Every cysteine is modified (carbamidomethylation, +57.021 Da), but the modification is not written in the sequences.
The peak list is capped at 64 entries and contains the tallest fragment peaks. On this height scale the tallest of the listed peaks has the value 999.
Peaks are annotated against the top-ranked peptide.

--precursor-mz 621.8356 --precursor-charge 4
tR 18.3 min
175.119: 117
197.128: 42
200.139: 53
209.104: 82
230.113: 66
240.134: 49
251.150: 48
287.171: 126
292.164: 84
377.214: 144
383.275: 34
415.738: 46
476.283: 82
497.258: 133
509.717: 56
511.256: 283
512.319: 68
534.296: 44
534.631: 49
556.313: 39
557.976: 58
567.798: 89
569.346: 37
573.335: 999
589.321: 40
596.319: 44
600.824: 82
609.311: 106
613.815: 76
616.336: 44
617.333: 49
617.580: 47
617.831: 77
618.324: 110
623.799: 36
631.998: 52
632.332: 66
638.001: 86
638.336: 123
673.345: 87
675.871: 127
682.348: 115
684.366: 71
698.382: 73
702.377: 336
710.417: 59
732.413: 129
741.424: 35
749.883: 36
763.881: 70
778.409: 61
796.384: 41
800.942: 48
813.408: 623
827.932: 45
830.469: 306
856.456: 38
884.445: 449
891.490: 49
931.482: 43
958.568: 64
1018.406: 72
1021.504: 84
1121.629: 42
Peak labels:
175.119	y1
377.214	y3
476.283	y4
573.335	y5
287.171	y5^2
702.377	y6
830.469	y7
415.738	y7^2
958.568	y8
1121.629	y9
675.871	y11^2
732.413	y12^2
800.942	y13^2
534.296	y13^3
557.976	y14^3
596.319	y15^3
383.275	b3
512.319	b4
698.382	b6
813.408	b7
884.445	b8
1021.504	b9
511.256	b9^2
567.798	b10^2
618.324	b11^2
682.348	b12^2
763.881	b13^2
827.932	b14^2
638.001	b16^3
556.313	y5-NH3
684.366	y6-H2O
796.384	b7-NH3
609.311	b11-H2O^2
673.345	b12-H2O^2
856.456	a8
617.333	precursor-H2O^4
617.580	precursor-NH3^4
197.128	internal PV
209.104	internal AH
230.113	internal TQ
251.150	internal HL
292.164	internal YK
534.631	y13^3 iso1
617.831	precursor-NH3^4 iso1
638.336	b16^3 iso1
Peptide call: RLLEGEDAHLTQYKKEPVTTR - secure, 99%
PTMs: none | Molecular formula: C108H178N32O35 | Calculated monoisotopic mass: 2483.3132 Da | Precursor mass error: +0.0 ppm | Explained intensity: 85% | Bonds covered: 16 of 20 | Taxon: Homo sapiens | Observed mass: 2483.313 Da

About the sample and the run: The sample was prepared from Homo sapiens. Recorded for this sample: material: lung tissue; clinical group: lung squamous cell carcinoma tumor; method: label-free LC-MS/MS, Q Exactive, basic reversed-phase fractionation; fraction: bRPLC fraction 01. The digest was prepared with trypsin. MS/MS fragmentation: HCD.